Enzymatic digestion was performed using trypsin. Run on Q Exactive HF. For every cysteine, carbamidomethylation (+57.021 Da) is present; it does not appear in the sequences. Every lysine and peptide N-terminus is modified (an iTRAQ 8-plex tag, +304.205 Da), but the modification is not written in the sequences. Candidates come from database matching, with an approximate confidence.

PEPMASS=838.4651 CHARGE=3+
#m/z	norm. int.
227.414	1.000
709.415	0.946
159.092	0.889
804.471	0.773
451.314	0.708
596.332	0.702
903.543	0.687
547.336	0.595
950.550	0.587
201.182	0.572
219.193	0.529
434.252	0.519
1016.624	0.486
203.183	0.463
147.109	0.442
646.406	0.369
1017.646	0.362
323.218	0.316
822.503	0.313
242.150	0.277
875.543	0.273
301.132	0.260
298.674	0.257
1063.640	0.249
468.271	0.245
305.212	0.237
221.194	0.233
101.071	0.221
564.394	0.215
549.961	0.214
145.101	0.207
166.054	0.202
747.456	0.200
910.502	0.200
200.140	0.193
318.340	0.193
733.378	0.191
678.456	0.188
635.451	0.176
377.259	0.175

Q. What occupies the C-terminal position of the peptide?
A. K (lysine).

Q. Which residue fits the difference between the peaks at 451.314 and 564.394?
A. Measured gap 113.080 versus residue mass 113.084: a match to leucine or isoleucine (L/I).

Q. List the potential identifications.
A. {"ELVTGVLWNLSSCDALK": "confident"}

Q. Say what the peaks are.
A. y(1) 451.314 | y(2) 564.394 | y(5) 910.502 | b(1) 434.252 | b(2) 547.336 | b(3) 646.406 | b(4) 747.456 | b(5) 804.471 | b(6) 903.543 | b(7) 1016.624 | a(6) 875.543 | W immonium 159.092 | cleaved tag 305.212